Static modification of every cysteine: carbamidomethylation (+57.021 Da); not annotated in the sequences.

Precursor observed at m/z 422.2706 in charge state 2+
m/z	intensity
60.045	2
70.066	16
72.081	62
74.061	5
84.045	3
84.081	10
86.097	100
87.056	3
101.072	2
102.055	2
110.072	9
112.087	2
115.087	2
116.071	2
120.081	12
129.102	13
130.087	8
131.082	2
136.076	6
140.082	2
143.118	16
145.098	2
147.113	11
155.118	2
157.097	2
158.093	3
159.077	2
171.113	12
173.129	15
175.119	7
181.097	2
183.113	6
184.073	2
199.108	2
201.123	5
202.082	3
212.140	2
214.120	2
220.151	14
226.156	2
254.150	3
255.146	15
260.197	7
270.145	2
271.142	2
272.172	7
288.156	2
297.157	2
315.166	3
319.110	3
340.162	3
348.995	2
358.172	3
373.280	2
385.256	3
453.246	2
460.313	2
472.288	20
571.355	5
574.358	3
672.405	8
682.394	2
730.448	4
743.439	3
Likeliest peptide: LGVNSILK
Confidence in the match: 99%
Modifications: none
Theoretical neutral mass: 842.5226 Da
Backbone bonds with an ion: 7 of 7
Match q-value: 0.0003
Residues whose order the peaks leave open: none
Fragment assignments:
* 147.113 = y1
* 260.197 = y2
* 373.280 = y3
* 460.313 = y4
* 574.358 = y5
* 730.448 = y7
* 171.113 = b2
* 129.102 = y1-H2O
* 130.087 = y1-NH3
* 453.246 = b5-H2O
* 143.118 = a2
* 157.097 = internal GV
* 173.129 = internal SI-CO
* 183.113 = internal SI-H2O
* 184.073 = internal NS-H2O
* 201.123 = internal SI
* 202.082 = internal NS
* 214.120 = internal VN
* 271.142 = internal GVN
* 297.157 = internal NSI-H2O
* 315.166 = internal NSI
* 358.172 = internal GVNS
* 60.045 = S immonium
* 72.081 = V immonium
* 84.081 = K-NH3 immonium
* 86.097 = L/I immonium
* 87.056 = N immonium

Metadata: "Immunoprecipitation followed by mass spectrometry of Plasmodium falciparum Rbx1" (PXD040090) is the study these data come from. Sample: Plasmodium falciparum 3D7. Experimental condition: genotype: episomal PfRbx1-myc expression; treatment: Myc-Trap immunoprecipitation; extract: anti-Myc immunoprecipitate eluate. Enzyme: trypsin. The instrument in this experiment was Q Exactive HF; ions were fragmented by HCD.